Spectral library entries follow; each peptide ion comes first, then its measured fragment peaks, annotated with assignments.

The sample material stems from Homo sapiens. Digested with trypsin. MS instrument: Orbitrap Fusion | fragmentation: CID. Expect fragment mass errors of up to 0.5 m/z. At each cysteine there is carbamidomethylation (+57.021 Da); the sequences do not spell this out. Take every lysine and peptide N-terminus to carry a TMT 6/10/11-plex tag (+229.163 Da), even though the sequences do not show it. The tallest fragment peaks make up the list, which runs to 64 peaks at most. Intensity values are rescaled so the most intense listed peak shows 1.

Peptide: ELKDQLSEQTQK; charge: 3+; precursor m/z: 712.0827
```text
230.15;0.09
331.26;0.03 [a1]
359.18;0.03 [b1]
376.28;0.11 [y1]
377.18;0.03 [y1 M+1]
415.58;0.04
436.78;0.03
472.92;1.00 [b4^2]
473.81;0.06
502.21;0.03
504.38;0.14 [y2]
536.85;0.13 [b5^2]
537.62;0.04
579.97;0.04
593.47;0.24 [b6^2]
594.14;0.03
605.44;0.22 [y3]
606.54;0.04 [y3 M+1]
627.90;0.07
637.16;0.14 [b7^2]
680.15;0.27
680.92;0.17
685.57;0.05
687.50;0.06
688.92;0.03
691.22;0.05
694.54;0.05
695.78;0.04
696.77;0.06
697.68;0.07
701.46;0.25 [b8^2]
702.50;0.04
703.49;0.04
706.38;0.44 [parent-18^3]
733.46;0.12 [y4]
734.37;0.03 [y4 M+1]
751.75;0.05
765.40;0.15 [b9^2]
766.01;0.09
787.54;0.03
794.14;0.04
802.37;0.03
807.27;0.03
816.22;0.10 [b10^2]
832.31;0.03
862.42;0.07 [y5]
871.95;0.03
880.24;0.07
888.75;0.07 [y11^2]
932.49;0.03 [y6-17]
944.46;0.11 [b4]
949.56;0.13 [y6]
950.60;0.05 [y6 M+1]
953.36;0.05
980.31;0.06
981.44;0.08
988.97;0.33
989.80;0.39
990.87;0.13
1172.53;0.04
1173.64;0.07 [y8-17]
1174.52;0.04 [y8-17 M+1]
1190.61;0.14 [y8]
1191.63;0.08 [y8 M+1]
```
ID confidence: confident

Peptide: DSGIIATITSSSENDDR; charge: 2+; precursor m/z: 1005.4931
```text
290.12;0.04 [y2]
345.14;0.04 [b1]
489.28;0.08 [b3]
550.30;0.06
574.33;0.11 [a4]
602.33;0.18 [b4]
715.46;0.14 [b5]
742.62;0.03
786.51;0.09 [b6]
801.40;0.03
808.67;0.04
822.24;0.04 [y7]
856.12;0.05
857.01;0.06
869.60;0.09 [b7-18]
881.42;0.06
887.54;0.08 [b7]
909.27;0.07 [y8]
939.38;0.13
940.46;0.05
949.62;0.04
954.68;0.04
966.69;0.05
972.07;0.07
972.84;0.15
973.89;0.07
976.47;0.13
978.61;0.06
981.05;1.00
982.44;0.18
983.60;0.11
987.48;0.11
988.51;0.07
993.62;0.05
996.63;0.17 [parent-18^2]
1056.72;0.03
1072.20;0.05
1079.05;0.03
1086.57;0.04
1087.54;0.04
1088.62;0.03
1101.64;0.07 [b9]
1113.48;0.04
1123.49;0.09 [y10]
1124.58;0.08 [y10 M+1]
1143.54;0.06
1153.25;0.03
1188.55;0.04 [b10]
1193.00;0.03
1213.96;0.03
1224.62;0.14 [y11]
1277.77;0.03
1278.54;0.05 [y12-17]
1295.61;0.14 [y12]
1296.60;0.05 [y12 M+1]
1301.72;0.03
1321.44;0.04
1408.68;0.19 [y13]
1420.45;0.04
1578.81;0.04 [y15]
1665.86;0.08 [y16]
1720.85;0.13 [b15]
1835.82;0.08 [b16]
1852.78;0.03
```
ID confidence: confident

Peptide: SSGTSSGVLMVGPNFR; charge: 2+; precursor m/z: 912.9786
```text
317.21;0.12 [b1]
404.22;0.10 [b2]
419.15;0.09 [y3-17]
461.23;0.08 [b3]
516.29;0.11 [y4-17]
533.34;0.15 [y4]
534.38;0.13
556.33;0.10
562.28;0.15 [b4]
573.31;0.35 [y5-17]
590.29;0.82 [y5]
591.32;0.11 [y5 M+1]
649.36;0.16 [b5]
672.35;0.08 [y6-17]
689.40;0.40 [y6]
708.46;0.08 [a6]
736.44;0.18 [b6]
793.40;0.23 [b7]
820.44;0.42 [y7]
821.33;0.09 [y7 M+1]
864.54;0.20
866.97;0.10
874.35;0.10
880.18;0.21
881.07;0.17
882.04;0.10
886.19;0.11
891.14;0.46
892.29;0.86
893.08;0.17
894.75;0.29
895.66;0.21
897.91;0.24
898.56;0.12
904.12;0.82 [parent-18^2]
933.57;0.46 [y8]
934.53;0.09 [y8 M+1]
987.45;0.10 [b9-18]
1005.59;0.74 [b9]
1013.02;0.10
1032.61;0.10 [y9]
1056.09;0.14
1089.58;0.36 [y10]
1090.48;0.10 [y10 M+1]
1136.58;0.80 [b10]
1137.56;0.16 [b10 M+1]
1176.62;0.38 [y11]
1217.59;0.08 [b11-18]
1235.70;1.00 [b11]
1236.77;0.12 [b11 M+1]
1263.63;0.34 [y12]
1264.74;0.10 [y12 M+1]
1292.69;0.30 [b12]
1364.72;0.11 [y13]
1421.76;0.25 [y14]
1508.80;0.38 [y15]
1509.93;0.10 [y15 M+1]
1595.88;0.22
1650.88;0.08 [b15]
1666.86;0.29
1667.87;0.46
1668.84;0.22
1669.79;0.24
1671.04;0.09
```
ID confidence: confident

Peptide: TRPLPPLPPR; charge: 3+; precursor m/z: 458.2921
```text
175.11;0.12 [y1]
230.15;0.13
244.13;0.16
248.21;0.17
284.23;0.16
335.39;0.43
338.83;0.66 [y6^2]
344.31;0.11
349.40;0.38 [b4^2]
352.14;0.25
369.23;0.21 [y3]
376.33;0.15
397.73;0.19 [b5^2]
413.01;0.16
422.37;0.16
423.34;0.28
424.06;0.23
426.68;0.13
428.15;0.11
432.28;0.12
437.83;0.82
438.78;0.11
440.29;0.28
441.20;0.36
442.61;0.33
443.64;0.60 [y8^2]
445.23;0.16
446.55;0.30 [b6^2]
447.64;0.21
449.08;0.17
449.93;0.47
452.10;0.33
452.78;0.16
470.26;0.16
471.45;0.11
487.26;0.13 [b2]
489.07;0.34
490.17;0.16
502.93;0.66 [b7^2]
503.74;0.30
511.38;0.15
515.04;0.32
515.78;0.18
518.19;0.16
521.69;0.12
529.10;0.47
531.86;0.19
534.55;0.13
535.40;0.19
539.37;0.29
551.40;0.15 [b8^2]
558.16;0.19
559.39;0.21
579.36;0.45 [y5]
580.34;0.14 [y5 M+1]
591.78;0.25
599.35;0.13
600.06;0.19 [b9^2]
608.27;1.00
609.34;0.89
610.29;0.32
676.36;0.47 [y6]
677.44;0.12 [y6 M+1]
680.38;0.24
```
ID confidence: confident